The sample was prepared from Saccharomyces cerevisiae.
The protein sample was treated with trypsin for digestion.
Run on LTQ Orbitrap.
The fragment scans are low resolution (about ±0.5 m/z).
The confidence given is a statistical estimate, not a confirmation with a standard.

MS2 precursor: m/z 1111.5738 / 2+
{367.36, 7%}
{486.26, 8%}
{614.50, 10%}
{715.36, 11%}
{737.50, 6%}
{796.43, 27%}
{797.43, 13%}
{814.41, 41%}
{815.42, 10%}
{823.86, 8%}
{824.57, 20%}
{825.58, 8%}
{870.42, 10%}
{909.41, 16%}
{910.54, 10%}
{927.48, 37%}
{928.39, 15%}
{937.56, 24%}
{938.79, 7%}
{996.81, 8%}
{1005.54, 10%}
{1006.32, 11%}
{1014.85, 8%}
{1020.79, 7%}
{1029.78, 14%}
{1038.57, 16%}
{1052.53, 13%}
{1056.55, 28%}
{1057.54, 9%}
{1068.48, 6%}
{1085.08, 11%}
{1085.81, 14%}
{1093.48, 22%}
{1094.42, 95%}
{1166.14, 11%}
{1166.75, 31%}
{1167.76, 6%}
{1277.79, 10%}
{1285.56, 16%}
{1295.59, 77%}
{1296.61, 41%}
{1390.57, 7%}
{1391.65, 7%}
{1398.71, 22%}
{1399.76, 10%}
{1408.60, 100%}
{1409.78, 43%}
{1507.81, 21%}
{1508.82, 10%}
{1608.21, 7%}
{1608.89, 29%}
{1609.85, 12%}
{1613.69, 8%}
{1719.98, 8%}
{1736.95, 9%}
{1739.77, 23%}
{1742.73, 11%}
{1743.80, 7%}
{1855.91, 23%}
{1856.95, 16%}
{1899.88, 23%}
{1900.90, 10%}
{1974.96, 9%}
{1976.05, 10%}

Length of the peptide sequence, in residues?
A total of 19 residues.

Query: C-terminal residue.
Lysine, written K.

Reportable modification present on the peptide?
Yes. Modification list: a heavy SILAC label on K19.

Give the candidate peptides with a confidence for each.
GHQYQTVIENDISQEILTK[+6.0201]
Confidence: 0.99
Competing matches: n/a

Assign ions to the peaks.
367.36 -> y3+ | 737.50 -> y6+ | 824.57 -> y7+ | 937.56 -> y8+ | 1052.53 -> y9+ | 1166.75 -> y10+ | 1295.59 -> y11+ | 1408.60 -> y12+ | 1507.81 -> y13+ | 1608.89 -> y14+ | 1736.95 -> y15+ | 1899.88 -> y16+ | 1014.85 -> y17++ | 486.26 -> b4+ | 715.36 -> b6+ | 814.41 -> b7+ | 927.48 -> b8+ | 1056.55 -> b9+ | 1285.56 -> b11+ | 1398.71 -> b12+ | 1613.69 -> b14+ | 1742.73 -> b15+ | 1855.91 -> b16+ | 1719.98 -> y15-NH3+ | 1005.54 -> y17-H2O++ | 796.43 -> b7-H2O+ | 909.41 -> b8-H2O+ | 1038.57 -> b9-H2O+ | 815.42 -> b7+ iso1 | 825.58 -> y7+ iso1 | 928.39 -> b8+ iso1 | 1057.54 -> b9+ iso1 | 1167.76 -> y10+ iso1 | 1296.61 -> y11+ iso1 | 1399.76 -> b12+ iso1 | 1409.78 -> y12+ iso1 | 1508.82 -> y13+ iso1 | 1609.85 -> y14+ iso1 | 1743.80 -> b15+ iso1 | 1856.95 -> b16+ iso1 | 1900.90 -> y16+ iso1

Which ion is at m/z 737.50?
m/z 737.50 is y6+: the last 6 residues (QEILTK), charge 1+.

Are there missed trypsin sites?
Missed cleavages: none.